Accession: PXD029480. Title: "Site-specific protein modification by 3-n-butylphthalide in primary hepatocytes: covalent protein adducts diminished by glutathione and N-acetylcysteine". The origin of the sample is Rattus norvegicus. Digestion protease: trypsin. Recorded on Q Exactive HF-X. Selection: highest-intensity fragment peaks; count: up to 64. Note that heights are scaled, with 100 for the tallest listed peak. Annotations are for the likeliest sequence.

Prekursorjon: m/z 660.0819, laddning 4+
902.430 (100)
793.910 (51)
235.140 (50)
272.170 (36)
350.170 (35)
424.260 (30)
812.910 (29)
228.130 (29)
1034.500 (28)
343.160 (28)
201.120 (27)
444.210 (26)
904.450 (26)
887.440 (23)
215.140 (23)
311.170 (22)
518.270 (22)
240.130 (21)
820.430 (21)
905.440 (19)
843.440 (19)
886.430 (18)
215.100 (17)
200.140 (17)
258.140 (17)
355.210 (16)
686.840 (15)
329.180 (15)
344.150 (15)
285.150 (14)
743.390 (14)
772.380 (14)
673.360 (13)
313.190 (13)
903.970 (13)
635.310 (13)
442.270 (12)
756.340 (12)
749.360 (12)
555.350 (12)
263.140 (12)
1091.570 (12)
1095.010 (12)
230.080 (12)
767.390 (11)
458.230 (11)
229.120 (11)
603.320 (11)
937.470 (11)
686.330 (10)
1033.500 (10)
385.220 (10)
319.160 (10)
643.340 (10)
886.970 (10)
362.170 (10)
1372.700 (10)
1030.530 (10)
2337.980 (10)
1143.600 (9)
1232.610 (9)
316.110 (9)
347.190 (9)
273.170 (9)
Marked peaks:
- 355.210: y3
- 518.270: y4
- 902.430: y8
- 1030.530: y9
- 1143.600: y10
- 1372.700: y12
- 686.840: y12^2+
- 458.230: y12^3+
- 743.390: y13^2+
- 793.910: y14^2+
- 843.440: y15^2+
- 886.970: y16^2+
- 937.470: y17^2+
- 350.170: b3
- 635.310: b6
- 200.140: y2-H2O
- 201.120: y2-NH3
- 1033.500: b10-H2O
- 311.170: int(TLN-H2O)
- 329.180: int(TLN)
- 343.160: int(LND)
- 444.210: int(TLND)
Possible peptides:
1) SVYVGEETSVTLNDLKPATDYHAK, very strong, 99%
Precursor mass error: +0.6 ppm | Intensity explained: 41% | Backbone bonds with an ion: 13 of 23 | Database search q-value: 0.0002 | Neutral mass: 2636.298 Da